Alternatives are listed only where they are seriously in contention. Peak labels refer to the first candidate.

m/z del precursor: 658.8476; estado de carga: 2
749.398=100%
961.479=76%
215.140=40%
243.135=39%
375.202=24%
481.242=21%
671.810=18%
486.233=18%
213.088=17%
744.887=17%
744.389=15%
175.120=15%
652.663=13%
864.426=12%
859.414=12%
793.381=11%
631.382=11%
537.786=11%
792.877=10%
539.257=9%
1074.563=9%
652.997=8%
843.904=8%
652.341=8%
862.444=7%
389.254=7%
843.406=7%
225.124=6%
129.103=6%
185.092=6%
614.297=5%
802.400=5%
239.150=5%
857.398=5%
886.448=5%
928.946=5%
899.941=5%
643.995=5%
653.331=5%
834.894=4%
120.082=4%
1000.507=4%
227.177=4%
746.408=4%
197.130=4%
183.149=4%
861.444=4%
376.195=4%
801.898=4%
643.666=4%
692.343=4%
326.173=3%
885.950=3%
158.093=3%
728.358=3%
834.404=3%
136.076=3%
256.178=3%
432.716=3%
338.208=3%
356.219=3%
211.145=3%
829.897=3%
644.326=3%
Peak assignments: imm(Y) at 136.08, y1-NH3 at 158.09, y1 at 175.12, int. LP-CO at 183.15, int. PD-CO at 185.09, int. LP at 211.15, int. PD at 213.09, a2 at 215.14, b2-H2O at 225.12, int. IL at 227.18, b2 at 243.14, int. LPD at 326.17, b3-H2O at 338.21, b3 at 356.22, y6++ at 375.20, y3 at 376.20, y7++ at 432.72, y8++ at 481.24, y9++ at 537.79, y4 at 539.26, y5 at 652.34, y6 at 749.40, y7 at 864.43, y8 at 961.48, y9 at 1074.56
ID: EILPDPLYNSR
ID confidence: near certain
Modified residues: none
Chemical formula: C59H93N15O19
Mass error: +2.6 ppm
Matched intensity: 61%
Bond coverage: 8 of 10
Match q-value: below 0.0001
From protein: Small ribosomal subunit protein uS7 (rpsG, Q72CI4)
Position in protein: 11-21
Residues whose order the peaks leave open: E1-I2, N9-S10
Likely interfering peptide: VRDDWQGVRDDLETLR/3 at m/z 658.34, with b2 at 256.18, y3 at 389.25, b4 at 486.23, y5 at 631.38, y6 at 746.41, b7 at 857.40

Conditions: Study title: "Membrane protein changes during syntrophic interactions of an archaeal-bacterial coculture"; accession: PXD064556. The study's record names Nitratidesulfovibrio vulgaris str. Hildenborough and Methanococcus maripaludis S2. The sample: material: whole cells; medium: CCMA medium, anaerobic, 37 °C; time: stationary phase. For digestion, trypsin was used. How were the spectra acquired? On Orbitrap Exploris 480, using HCD.